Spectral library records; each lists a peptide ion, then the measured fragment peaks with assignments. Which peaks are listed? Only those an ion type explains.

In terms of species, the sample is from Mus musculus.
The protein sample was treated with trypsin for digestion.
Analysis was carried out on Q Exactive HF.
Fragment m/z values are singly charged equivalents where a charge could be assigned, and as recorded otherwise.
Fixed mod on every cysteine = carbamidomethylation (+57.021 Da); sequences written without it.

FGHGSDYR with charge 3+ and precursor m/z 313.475
[
	110.07   12 (immonium H)
	120.08   100 (immonium F)
	136.08   8 (immonium Y)
	158.09   1 (y1-NH3)
	167.09   13 (internal GH-CO)
	171.58   4 (b3 2+)
	175.12   12 (y1)
	195.09   34 (internal GH)
	252.11   2 (internal GHG)
	321.16   3 (y2-NH3)
	338.18   65 (y2)
	358.66   1 (y6-H2O 2+)
	396.18   6 (y7 2+)
	397.15   4 (internal HGSD)
	453.21   2 (y3)
	540.24   1 (y4)
	597.26   26 (y5)
	734.32   10 (y6)
]
Confidence: near certain, 99%

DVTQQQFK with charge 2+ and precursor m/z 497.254
[
	101.07   4 (immonium Q)
	120.08   7 (immonium F)
	129.10   28 (y1-H2O)
	130.09   7 (y1-NH3)
	147.11   12 (y1)
	173.13   6 (internal VT-CO)
	183.11   10 (internal VT-H2O)
	187.11   100 (a2)
	201.12   5 (internal VT)
	212.10   2 (internal TQ-H2O)
	215.10   18 (b2)
	230.11   11 (internal TQ)
	257.13   3 (internal QQ)
	294.18   5 (y2)
	358.17   2 (internal TQQ)
	404.23   5 (y3-H2O)
	405.21   2 (y3-NH3)
	422.24   6 (y3)
	486.23   2 (internal TQQQ)
	532.29   6 (y4-H2O)
	533.27   11 (y4-NH3)
	550.30   11 (y4)
	661.33   6 (y5-NH3)
	678.36   8 (y5)
	762.38   3 (y6-NH3)
	779.41   35 (y6)
]
Confidence: near certain, 99%

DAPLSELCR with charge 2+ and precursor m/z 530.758
[
	102.06   10 (immonium E)
	159.08   27 (a2)
	284.12   8 (b3)
	437.73   13 (y7 2+)
	448.24   9 (y3)
	664.31   100 (y5)
	777.39   10 (y6)
	874.45   7 (y7)
	875.44   8 (y7 iso1)
]
Confidence: very likely, 95%